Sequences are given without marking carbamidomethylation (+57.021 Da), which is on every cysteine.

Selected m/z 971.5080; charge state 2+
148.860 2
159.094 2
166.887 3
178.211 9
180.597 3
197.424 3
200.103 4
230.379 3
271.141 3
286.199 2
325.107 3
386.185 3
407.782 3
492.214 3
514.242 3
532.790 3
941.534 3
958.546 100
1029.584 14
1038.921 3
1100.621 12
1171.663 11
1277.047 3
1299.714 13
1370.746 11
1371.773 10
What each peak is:
ion	m/z
y9	958.55
y10 +A	1029.58
y11 +A	1100.62
y12 +A	1171.66
y14 +GA	1299.71
y15 +A	1370.75
b2 +AQ	200.10
b3 +W	386.19
int(AGAA)	271.14
imm W	159.09
Sequences that fit:
  AQWWAGAAAAPPPPQLGPR, 90%
Modifications: none | Chemical formula: C91H132N26O22 | Precursor mass error: +0.3 ppm | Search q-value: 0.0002 | Protein match: Nuclear pore complex protein Nup133 (LOC113492995, A0A7E5VE26) | Precursor neutral mass: 1941.001 Da | Residues whose order the peaks leave open: A1-Q2, G6-A7, P11-R19

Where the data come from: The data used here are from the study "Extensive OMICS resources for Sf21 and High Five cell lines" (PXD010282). Organisms in this study: Spodoptera frugiperda and Trichoplusia ni. The sample: strain: High Five; material: cells; extract: tryptic peptides, high pH reversed-phase prefractionated; method: MaxQuant Andromeda peak list, HCD FTMS. Proteins were proteolysed with trypsin. Note that fragments of known charge are reported as if singly charged.